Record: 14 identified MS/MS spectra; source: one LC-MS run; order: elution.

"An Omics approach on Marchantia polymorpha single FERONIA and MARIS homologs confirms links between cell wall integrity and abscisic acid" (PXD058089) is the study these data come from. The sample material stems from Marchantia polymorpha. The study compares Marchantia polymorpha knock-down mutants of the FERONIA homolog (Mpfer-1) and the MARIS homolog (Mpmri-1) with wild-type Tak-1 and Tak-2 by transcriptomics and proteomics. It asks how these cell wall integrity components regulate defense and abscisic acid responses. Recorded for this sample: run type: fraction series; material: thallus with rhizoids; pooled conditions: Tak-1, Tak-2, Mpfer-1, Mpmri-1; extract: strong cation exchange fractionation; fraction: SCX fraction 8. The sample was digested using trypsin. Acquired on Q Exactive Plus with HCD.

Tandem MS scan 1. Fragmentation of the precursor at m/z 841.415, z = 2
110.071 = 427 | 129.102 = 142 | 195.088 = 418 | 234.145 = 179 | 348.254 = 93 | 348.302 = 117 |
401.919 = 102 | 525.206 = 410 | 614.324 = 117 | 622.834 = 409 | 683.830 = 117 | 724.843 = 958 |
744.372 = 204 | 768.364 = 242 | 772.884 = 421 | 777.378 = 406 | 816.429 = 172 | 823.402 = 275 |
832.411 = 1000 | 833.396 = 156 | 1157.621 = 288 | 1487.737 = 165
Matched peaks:
parent-H2O²⁺ 832.411
b15²⁺ 724.843
H immonium 110.071
y16²⁺ 772.884
b2 195.088
b5 525.206
y12 1157.621
b16²⁺ 768.364
y15²⁺ 744.372
y2 234.145
y15 1487.737
y1-H2O 129.102
Candidates, best first:
#1 HGSQDGGARPLGSLDSK	0.90

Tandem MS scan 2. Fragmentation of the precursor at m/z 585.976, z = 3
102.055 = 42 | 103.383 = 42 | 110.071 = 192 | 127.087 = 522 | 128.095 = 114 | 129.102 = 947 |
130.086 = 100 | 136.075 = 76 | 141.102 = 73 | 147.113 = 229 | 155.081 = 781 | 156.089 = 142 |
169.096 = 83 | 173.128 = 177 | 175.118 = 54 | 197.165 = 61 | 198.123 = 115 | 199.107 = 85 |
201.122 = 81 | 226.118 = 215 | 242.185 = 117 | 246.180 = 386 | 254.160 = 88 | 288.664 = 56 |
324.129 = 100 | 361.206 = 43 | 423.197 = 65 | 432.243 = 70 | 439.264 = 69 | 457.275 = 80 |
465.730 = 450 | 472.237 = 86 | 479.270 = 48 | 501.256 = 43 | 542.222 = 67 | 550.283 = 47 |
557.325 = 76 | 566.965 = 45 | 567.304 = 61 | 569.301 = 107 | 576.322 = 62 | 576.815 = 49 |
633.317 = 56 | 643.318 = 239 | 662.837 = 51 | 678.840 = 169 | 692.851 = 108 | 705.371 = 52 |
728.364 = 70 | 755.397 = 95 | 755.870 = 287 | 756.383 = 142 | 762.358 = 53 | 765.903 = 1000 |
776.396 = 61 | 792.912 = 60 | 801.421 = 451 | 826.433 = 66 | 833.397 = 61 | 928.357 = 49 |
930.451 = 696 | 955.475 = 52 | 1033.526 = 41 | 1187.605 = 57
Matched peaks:
y14²⁺ 765.903
y1-H2O 129.102
b2 155.081
a2 127.087
b8 801.421
y2 246.180
b15²⁺ 755.870
y1 147.113
b3 226.118
H immonium 110.071
a3 198.123
y5 569.301
internal-HAD 324.129
y1-NH3 130.086
y7 755.397
internal-PR 254.160
internal-PA 169.096
internal-PA-CO 141.102
y4 432.243
y8 826.433
internal-VHAD 423.197
b6 576.322
y16³⁺+i 567.304
y15-NH3²⁺ 792.912
b12 1187.605
b6²⁺ 288.664
y9 955.475
b13²⁺ 662.837
b5 479.270
y16³⁺ 566.965
b10²⁺ 501.256
y3 361.206
E immonium 102.055
Candidates, best first:
#1 GPAPRPPQEASVHADVK	0.99
Likely interfering peptide: KIPAELSEER (2+, m/z 586.32): y1 175.118, b2 242.185, y5 633.317, y6 762.358, y7 833.397, y8 930.451

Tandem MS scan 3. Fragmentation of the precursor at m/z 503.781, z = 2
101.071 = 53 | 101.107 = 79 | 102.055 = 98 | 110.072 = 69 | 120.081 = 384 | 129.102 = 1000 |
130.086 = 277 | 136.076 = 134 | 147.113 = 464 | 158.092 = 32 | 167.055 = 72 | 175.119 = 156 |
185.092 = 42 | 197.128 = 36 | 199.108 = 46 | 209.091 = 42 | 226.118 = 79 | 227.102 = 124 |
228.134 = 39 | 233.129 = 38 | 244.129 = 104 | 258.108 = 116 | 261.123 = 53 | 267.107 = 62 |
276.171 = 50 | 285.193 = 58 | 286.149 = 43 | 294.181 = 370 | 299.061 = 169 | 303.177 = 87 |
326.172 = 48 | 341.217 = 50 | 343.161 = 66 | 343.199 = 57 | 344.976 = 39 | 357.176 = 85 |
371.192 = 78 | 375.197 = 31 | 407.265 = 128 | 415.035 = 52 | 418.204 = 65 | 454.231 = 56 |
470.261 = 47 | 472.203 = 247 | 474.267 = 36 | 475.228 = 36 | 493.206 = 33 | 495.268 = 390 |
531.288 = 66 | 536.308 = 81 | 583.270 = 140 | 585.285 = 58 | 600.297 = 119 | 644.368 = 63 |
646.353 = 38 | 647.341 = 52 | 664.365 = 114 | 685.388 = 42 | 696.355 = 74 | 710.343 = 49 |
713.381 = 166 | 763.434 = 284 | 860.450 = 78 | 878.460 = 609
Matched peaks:
y1-H2O 129.102
y7 878.460
y1 147.113
parent-NH3²⁺ 495.268
F immonium 120.081
y2 294.181
y6 763.434
y1-NH3 130.086
internal-DVQE 472.203
b6 713.381
b5-NH3 583.270
y3 407.265
b2-NH3 227.102
b5 600.297
internal-QE 258.108
y5 664.365
b2 244.129
E immonium 102.055
internal-VQE 357.176
y4 536.308
b2-H2O 226.118
a1 101.107
b7 860.450
internal-QEI 371.192
b6-NH3 696.355
internal-DVQ 343.161
b3 343.199
b4-NH3 454.231
Q immonium 101.071
y5-NH3 647.341
y2-H2O 276.171
b3-NH3 326.172
internal-VQEI 470.261
a6 685.388
internal-VQ 228.134
y5-H2O 646.353
Candidates, best first:
#1 KDVQEIFK	0.99

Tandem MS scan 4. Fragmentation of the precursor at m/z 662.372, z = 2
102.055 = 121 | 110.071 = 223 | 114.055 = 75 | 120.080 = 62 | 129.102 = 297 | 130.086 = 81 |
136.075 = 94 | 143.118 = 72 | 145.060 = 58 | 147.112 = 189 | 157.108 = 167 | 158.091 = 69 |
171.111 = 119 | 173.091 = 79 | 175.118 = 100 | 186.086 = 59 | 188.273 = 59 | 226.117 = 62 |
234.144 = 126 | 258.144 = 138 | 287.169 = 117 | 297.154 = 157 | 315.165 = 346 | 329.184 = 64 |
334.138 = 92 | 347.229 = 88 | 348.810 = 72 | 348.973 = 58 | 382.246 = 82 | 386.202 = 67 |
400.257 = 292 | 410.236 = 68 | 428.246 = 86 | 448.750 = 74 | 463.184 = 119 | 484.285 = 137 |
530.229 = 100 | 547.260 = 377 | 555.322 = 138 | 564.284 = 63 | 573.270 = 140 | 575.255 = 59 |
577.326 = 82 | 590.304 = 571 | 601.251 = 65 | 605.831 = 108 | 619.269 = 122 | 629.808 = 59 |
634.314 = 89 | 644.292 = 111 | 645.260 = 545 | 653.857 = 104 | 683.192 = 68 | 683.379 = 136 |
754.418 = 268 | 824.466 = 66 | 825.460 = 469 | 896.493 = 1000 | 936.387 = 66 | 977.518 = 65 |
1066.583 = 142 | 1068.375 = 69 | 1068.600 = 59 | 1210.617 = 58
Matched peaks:
y9 896.493
y8 825.460
b4 315.165
y1-H2O 129.102
a5 400.257
y7 754.418
H immonium 110.071
y1 147.112
b4-H2O 297.154
y11 1066.583
b3 258.144
y5 555.322
y4 484.285
y6 683.379
y2 234.144
b2 171.111
a4 287.169
y13²⁺ 605.831
parent-NH3²⁺ 653.857
y3 347.229
b5 428.246
y12²⁺ 577.326
y1-NH3 130.086
y9²⁺ 448.750
a2 143.118
b5-H2O 410.236
b11 977.518
internal-GS 145.060
Candidates, best first:
#1 LGSGIAAAQAHLSK	0.99

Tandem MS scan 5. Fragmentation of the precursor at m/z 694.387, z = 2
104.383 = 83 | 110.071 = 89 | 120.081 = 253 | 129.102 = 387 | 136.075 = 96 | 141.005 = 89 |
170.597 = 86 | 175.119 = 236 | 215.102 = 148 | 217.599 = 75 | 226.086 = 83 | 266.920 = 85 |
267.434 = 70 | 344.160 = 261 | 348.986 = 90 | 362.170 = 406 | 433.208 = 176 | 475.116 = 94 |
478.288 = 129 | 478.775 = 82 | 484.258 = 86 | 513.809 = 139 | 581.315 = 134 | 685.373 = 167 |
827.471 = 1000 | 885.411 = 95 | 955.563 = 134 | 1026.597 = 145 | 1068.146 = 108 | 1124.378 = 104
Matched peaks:
y7 827.471
b3 362.170
b3-H2O 344.160
F immonium 120.081
y1 175.119
b4 433.208
parent-H2O²⁺ 685.373
b2 215.102
y9 1026.597
y9²⁺ 513.809
y8 955.563
y8²⁺ 478.288
Candidates, best first:
#1 (+42.01)-ATFAKPENALKR	0.90

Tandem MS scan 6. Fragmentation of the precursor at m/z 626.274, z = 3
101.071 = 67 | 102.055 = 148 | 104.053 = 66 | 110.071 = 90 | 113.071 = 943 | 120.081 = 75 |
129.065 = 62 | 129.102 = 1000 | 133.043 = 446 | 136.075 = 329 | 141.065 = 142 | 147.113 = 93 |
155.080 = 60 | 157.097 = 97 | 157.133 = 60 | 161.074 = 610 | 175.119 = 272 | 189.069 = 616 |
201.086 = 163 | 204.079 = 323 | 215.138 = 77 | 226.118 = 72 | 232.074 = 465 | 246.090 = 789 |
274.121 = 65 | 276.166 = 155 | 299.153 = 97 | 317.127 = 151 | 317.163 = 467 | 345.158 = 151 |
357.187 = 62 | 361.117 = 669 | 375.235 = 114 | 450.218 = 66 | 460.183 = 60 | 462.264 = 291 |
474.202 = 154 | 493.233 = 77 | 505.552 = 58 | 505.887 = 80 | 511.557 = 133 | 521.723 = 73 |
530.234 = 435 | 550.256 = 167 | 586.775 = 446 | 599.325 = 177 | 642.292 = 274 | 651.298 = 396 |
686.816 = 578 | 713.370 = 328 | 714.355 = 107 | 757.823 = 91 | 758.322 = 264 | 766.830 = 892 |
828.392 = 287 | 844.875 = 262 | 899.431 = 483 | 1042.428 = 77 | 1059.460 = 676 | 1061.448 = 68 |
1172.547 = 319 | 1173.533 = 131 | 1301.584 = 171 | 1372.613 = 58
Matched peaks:
internal-GV-CO 129.102
y13²⁺ 766.830
b3 246.090
y9 1059.460
internal-C(+57.02)AE 361.117
b2 189.069
a2 161.074
y12²⁺ 686.816
y8 899.431
a4 317.163
internal-C(+57.02)A 232.074
C(cam) immonium 133.043
y10²⁺ 586.775
y9²⁺ 530.234
y11²⁺ 651.298
y6 713.370
internal-C(+57.02)A-CO 204.079
y10 1172.547
y4 462.264
y7 828.392
y11-H2O²⁺ 642.292
y1 175.119
y13-NH3²⁺ 758.322
y15²⁺ 844.875
y5 599.325
y11 1301.584
internal-AE 201.086
y2 276.166
internal-C(+57.02)AEL 474.202
internal-GVC(+57.02) 317.127
b4 345.158
E immonium 102.055
y3 375.235
internal-GV 157.097
y13-H2O²⁺ 757.823
H immonium 110.071
y9-NH3 1042.428
y9-NH3²⁺ 521.723
y8²⁺ 450.218
M immonium 104.053
internal-LC(+57.02) 274.121
y6²⁺ 357.187
internal-VC(+57.02)AE 460.183
y12 1372.613
Candidates, best first:
#1 GMGVC(+57.02)AELC(+57.02)ADNHSVTR	0.99

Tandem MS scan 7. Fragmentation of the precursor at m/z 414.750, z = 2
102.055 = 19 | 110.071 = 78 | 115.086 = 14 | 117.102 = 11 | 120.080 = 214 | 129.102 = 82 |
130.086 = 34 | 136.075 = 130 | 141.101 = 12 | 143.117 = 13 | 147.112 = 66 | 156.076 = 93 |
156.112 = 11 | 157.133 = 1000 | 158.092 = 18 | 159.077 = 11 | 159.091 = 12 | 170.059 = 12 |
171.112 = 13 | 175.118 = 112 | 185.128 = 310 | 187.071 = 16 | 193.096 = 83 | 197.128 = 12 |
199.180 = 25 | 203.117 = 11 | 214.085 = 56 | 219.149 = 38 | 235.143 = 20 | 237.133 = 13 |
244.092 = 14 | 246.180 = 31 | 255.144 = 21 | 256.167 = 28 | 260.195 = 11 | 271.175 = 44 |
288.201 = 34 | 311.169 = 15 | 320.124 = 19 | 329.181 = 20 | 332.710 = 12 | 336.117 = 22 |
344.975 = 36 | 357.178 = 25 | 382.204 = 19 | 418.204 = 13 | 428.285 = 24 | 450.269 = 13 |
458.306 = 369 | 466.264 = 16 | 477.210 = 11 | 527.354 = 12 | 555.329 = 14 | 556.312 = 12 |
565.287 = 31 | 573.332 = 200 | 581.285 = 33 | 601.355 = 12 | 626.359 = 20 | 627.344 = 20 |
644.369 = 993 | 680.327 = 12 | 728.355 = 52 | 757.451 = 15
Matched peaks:
a2 157.133
y6 644.369
y4 458.306
b2 185.128
y5 573.332
y1 175.118
y2-NH3 271.175
y2 288.201
b3 256.167
internal-IADG 357.178
y6-NH3 627.344
y6-H2O 626.359
y1-NH3 158.092
internal-AD 187.071
y7 757.451
internal-ADG 244.092
internal-GL-CO 143.117
internal-GL 171.112
y5-NH3 556.312
internal-AD-CO 159.077
Candidates, best first:
#1 AIADGLLR	0.99

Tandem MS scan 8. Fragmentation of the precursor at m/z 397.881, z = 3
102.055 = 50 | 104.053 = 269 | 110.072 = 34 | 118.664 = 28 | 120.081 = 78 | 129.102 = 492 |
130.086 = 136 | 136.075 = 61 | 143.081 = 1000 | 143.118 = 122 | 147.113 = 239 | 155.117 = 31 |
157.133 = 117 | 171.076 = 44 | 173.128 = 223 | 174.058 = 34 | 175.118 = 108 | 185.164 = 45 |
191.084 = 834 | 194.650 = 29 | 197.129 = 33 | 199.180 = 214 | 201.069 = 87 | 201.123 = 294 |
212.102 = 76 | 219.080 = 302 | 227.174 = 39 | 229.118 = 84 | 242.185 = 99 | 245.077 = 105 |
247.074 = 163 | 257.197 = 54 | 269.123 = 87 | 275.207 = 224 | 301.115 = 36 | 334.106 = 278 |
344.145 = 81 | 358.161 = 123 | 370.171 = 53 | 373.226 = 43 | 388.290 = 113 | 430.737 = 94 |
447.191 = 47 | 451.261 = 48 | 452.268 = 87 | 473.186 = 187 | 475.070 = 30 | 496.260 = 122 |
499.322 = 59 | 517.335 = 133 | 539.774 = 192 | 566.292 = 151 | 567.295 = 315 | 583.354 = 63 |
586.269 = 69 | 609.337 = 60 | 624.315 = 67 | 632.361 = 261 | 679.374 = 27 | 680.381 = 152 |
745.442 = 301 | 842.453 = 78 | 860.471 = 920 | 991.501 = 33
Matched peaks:
y7 860.471
y1-H2O 129.102
y6 745.442
b2 201.123
internal-SMD 334.106
M immonium 104.053
y5 632.361
y1 147.113
y2 275.207
a2 173.128
y9²⁺ 539.774
internal-DLDE 473.186
y1-NH3 130.086
y4 517.335
internal-LDE 358.161
y8²⁺ 496.260
y3 388.290
y7²⁺ 430.737
internal-DLD 344.145
y7-H2O 842.453
y4-H2O 499.322
y2-H2O 257.197
E immonium 102.055
b4 447.191
y6²⁺ 373.226
y8 991.501
y3²⁺ 194.650
Candidates, best first:
#1 ISMDLDELKK	0.99

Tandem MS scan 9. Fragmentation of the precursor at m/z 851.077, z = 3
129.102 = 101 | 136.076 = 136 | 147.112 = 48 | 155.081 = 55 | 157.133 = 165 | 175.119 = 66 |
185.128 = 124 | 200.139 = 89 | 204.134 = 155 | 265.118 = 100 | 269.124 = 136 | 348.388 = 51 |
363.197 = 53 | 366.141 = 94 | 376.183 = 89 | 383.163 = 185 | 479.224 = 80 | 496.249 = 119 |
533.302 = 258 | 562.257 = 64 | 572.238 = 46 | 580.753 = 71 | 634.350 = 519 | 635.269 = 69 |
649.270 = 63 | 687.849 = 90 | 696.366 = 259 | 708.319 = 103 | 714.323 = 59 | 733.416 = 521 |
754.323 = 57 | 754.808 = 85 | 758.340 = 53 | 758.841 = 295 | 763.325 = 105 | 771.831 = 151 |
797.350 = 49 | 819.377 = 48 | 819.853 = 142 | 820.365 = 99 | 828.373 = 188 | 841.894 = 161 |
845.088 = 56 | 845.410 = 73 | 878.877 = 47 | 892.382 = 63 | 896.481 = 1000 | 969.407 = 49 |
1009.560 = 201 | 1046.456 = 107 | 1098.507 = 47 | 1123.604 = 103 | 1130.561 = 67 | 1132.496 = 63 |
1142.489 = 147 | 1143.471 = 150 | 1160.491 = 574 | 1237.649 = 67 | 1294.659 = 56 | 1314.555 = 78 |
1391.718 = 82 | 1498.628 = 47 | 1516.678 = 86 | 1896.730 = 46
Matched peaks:
y8 896.481
b10 1160.491
y7 733.416
y6 634.350
y13²⁺ 696.366
y5 533.302
y9 1009.560
b15²⁺ 828.373
internal-NNPG 383.163
b14²⁺ 771.831
b10-NH3 1143.471
b10-H2O 1142.489
b15-NH3²⁺ 819.853
internal-NPG 269.124
Y immonium 136.076
internal-PGNNL 496.249
b9 1046.456
b14-NH3²⁺ 763.325
y10 1123.604
a2 265.118
y13-NH3²⁺ 687.849
y13 1391.718
b12 1314.555
parent-NH3³⁺ 845.410
b10²⁺ 580.753
b5 635.269
y11 1237.649
y1 175.119
a10 1132.496
b12-NH3²⁺ 649.270
b6-H2O 714.323
y12 1294.659
internal-PG 155.081
y3 363.197
b15-H2O²⁺ 819.377
b10-NH3²⁺ 572.238
Candidates, best first:
#1 EYGERPEANNPGNNLYVTGLSTR	0.99

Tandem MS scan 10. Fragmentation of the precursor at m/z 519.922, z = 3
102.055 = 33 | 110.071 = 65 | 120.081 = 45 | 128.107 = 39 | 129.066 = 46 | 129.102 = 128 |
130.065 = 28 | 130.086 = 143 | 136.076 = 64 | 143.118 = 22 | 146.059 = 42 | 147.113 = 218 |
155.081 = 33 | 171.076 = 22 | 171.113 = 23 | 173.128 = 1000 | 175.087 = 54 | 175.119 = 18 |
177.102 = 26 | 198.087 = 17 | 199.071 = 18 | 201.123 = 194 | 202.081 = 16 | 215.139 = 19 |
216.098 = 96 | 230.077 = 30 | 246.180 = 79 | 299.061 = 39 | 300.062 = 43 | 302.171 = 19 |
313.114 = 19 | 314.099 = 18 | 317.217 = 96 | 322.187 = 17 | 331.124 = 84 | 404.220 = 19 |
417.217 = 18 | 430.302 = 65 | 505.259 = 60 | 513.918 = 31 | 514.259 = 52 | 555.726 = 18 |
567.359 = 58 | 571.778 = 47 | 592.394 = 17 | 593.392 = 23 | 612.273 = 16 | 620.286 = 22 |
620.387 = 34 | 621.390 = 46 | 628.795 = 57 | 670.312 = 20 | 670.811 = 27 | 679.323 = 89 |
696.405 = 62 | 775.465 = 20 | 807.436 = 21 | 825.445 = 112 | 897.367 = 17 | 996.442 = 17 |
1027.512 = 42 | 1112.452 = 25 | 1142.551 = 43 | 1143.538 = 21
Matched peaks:
a2 173.128
y1 147.113
b2 201.123
y1-NH3 130.086
y1-H2O 129.102
internal-TN 216.098
y11²⁺ 679.323
internal-TND 331.124
y2 246.180
H immonium 110.071
y8-H2O²⁺ 505.259
y10²⁺ 628.795
y8²⁺ 514.259
y9²⁺ 571.778
y9 1142.551
y8 1027.512
E immonium 102.055
parent-H2O³⁺ 513.918
internal-ND 230.077
y11-NH3²⁺ 670.811
b9 1112.452
y10-NH3²⁺ 620.286
y11-H2O²⁺ 670.312
b3 302.171
internal-TND-H2O 313.114
y4-NH3²⁺ 215.139
internal-TN-H2O 198.087
internal-ND-CO 202.081
Candidates, best first:
#1 SLTNDWEEHLSVK	0.99

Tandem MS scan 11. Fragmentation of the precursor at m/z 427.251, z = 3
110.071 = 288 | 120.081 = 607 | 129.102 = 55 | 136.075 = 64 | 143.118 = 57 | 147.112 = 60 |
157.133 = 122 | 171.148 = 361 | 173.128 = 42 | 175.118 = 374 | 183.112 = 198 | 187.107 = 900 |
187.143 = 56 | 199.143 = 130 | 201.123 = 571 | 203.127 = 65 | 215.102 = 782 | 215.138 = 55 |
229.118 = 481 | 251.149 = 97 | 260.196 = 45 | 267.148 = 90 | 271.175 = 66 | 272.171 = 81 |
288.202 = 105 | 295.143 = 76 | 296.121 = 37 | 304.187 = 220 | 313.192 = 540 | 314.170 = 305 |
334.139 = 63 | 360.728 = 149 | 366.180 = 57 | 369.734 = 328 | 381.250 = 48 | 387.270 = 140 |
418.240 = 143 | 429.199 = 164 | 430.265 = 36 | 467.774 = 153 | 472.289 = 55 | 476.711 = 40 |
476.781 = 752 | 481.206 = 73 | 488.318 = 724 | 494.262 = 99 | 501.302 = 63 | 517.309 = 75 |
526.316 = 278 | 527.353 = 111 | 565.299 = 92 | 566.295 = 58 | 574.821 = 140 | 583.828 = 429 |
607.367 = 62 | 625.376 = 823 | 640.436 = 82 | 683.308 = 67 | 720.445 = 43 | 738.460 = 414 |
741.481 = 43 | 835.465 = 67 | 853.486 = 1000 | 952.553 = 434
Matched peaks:
y7 853.486
internal-DV-CO 187.107
y5 625.376
internal-DV 215.102
y8²⁺ 476.781
y4 488.318
a2 201.123
y5²⁺ 313.192
b2 229.118
y8 952.553
y10²⁺ 583.828
y6 738.460
y1 175.118
internal-VV-CO 171.148
y6²⁺ 369.734
internal-DVV 314.170
H immonium 110.071
y9²⁺ 526.316
y5-H2O²⁺ 304.187
internal-DVVD 429.199
y8-H2O²⁺ 467.774
y6-H2O²⁺ 360.728
y7-H2O²⁺ 418.240
y10-H2O²⁺ 574.821
y3 387.270
internal-VV 199.143
y2 288.202
internal-LH 251.149
y9-H2O²⁺ 517.309
y2-NH3 271.175
y5-H2O 607.367
y6-H2O 720.445
Candidates, best first:
#1 IDVVDLHTVLR	0.99

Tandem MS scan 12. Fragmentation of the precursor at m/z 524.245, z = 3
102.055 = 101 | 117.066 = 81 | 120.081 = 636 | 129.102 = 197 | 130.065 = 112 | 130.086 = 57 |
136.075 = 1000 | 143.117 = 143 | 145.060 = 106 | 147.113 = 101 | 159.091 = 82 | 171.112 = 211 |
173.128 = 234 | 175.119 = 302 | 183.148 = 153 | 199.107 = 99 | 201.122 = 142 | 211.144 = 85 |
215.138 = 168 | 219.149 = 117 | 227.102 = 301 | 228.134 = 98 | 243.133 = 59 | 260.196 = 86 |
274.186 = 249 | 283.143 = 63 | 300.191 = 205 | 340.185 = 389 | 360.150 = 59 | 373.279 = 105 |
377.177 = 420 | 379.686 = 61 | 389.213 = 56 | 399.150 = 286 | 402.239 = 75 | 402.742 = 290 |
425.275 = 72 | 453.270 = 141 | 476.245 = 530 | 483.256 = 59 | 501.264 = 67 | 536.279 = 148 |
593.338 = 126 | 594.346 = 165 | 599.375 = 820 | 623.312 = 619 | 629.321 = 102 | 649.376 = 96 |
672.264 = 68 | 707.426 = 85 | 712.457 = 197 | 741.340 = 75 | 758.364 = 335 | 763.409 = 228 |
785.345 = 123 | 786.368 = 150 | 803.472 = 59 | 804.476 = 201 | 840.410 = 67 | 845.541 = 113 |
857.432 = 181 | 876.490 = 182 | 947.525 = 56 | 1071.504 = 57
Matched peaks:
Y immonium 136.075
F immonium 120.081
y5 623.312
y4 476.245
y3 377.177
y1 175.119
internal-PEGD 399.150
b7 785.345
E immonium 102.055
W immonium 159.091
b6 672.264
y3-NH3 360.150
y9 1071.504
Candidates, best first:
#1 WSPEGDLYFVSDR	0.99
Likely interfering peptide: VALNIFDVR (2+, m/z 523.80): b2 171.112, y2 274.186, y3 389.213, y4 536.279, y6 763.409, y7 876.490, y8 947.525

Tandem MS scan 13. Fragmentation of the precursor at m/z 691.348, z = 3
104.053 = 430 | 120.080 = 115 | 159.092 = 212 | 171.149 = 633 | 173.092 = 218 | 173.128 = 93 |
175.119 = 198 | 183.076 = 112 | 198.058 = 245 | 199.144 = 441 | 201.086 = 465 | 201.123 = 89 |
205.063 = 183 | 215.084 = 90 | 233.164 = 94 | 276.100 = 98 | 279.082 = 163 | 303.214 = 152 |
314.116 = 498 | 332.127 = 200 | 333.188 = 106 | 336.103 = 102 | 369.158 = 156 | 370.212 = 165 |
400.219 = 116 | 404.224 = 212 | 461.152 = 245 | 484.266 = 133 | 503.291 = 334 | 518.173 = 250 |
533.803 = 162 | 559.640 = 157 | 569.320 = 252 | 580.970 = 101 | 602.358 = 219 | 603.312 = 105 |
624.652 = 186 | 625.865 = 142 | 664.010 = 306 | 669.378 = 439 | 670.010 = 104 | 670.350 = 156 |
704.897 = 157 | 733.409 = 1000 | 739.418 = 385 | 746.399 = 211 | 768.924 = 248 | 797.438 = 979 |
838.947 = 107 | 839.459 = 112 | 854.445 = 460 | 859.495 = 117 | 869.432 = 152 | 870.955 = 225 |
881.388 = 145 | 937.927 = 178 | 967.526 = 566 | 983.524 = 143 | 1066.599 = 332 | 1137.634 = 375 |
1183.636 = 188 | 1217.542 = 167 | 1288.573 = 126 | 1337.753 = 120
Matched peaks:
y15²⁺ 733.409
y17²⁺ 797.438
internal-VV-CO 171.149
y9 967.526
b3-H2O 314.116
b2 201.086
y8 854.445
internal-VV 199.144
y13²⁺ 669.378
M immonium 104.053
y7 739.418
y11 1137.634
y5 503.291
y10 1066.599
y11²⁺ 569.320
b5-H2O 518.173
y16²⁺ 768.924
b4-H2O 461.152
y18²⁺ 870.955
y6 602.358
a2 173.092
y4 404.224
b3 332.127
y1 175.119
y19³⁺ 624.652
internal-M(+15.99)G 205.063
y7²⁺ 370.212
internal-MM(+15.99) 279.082
y10²⁺ 533.803
y14²⁺ 704.897
parent-CH4SO³⁺+i 670.350
y12²⁺ 625.865
y9²⁺ 484.266
y13 1337.753
b2-H2O 183.076
y3 333.188
parent-CH4SO³⁺ 670.010
internal-MM(+15.99)G 336.103
y18³⁺ 580.970
internal-M(+15.99)GA 276.100
internal-SL-CO 173.128
internal-SL 201.123
Candidates, best first:
#1 EAMM(+15.99)GAGASLAVLDHVVAASR	0.99

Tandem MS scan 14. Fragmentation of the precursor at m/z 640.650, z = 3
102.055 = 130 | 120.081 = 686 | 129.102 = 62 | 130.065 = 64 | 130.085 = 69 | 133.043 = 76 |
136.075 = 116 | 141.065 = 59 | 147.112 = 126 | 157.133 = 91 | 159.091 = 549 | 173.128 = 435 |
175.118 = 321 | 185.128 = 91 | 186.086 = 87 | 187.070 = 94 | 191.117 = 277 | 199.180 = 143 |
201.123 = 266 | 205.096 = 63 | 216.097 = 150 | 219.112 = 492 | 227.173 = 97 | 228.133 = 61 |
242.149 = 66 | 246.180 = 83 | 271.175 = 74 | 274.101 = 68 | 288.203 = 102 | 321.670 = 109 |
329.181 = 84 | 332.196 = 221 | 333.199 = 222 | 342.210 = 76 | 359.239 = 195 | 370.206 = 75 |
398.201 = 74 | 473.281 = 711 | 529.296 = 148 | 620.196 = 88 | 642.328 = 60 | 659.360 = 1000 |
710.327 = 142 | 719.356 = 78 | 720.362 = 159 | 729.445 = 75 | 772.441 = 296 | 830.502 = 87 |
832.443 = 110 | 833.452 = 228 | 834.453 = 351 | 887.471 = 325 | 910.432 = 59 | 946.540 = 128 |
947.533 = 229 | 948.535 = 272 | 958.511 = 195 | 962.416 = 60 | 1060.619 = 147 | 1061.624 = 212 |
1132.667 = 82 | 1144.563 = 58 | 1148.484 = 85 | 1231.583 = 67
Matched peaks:
y5 659.360
y4 473.281
W immonium 159.091
a2 173.128
y7 887.471
y1 175.118
y6 772.441
b2 201.123
y3 359.239
y8 958.511
internal-TN 216.097
b5 529.296
E immonium 102.055
y5-NH3²⁺ 321.670
y2 288.203
internal-GE 187.070
internal-AL 185.128
internal-AL-CO 157.133
internal-NA 186.086
b11 1148.484
internal-LTN 329.181
C(cam) immonium 133.043
y3-NH3 342.210
y2-NH3 271.175
b4-H2O 398.201
internal-SGE 274.101
internal-NL 228.133
b9 962.416
y5-NH3 642.328
y10 1144.563
Candidates, best first:
#1 SLTNLC(+57.02)SGEADLWNALR	0.99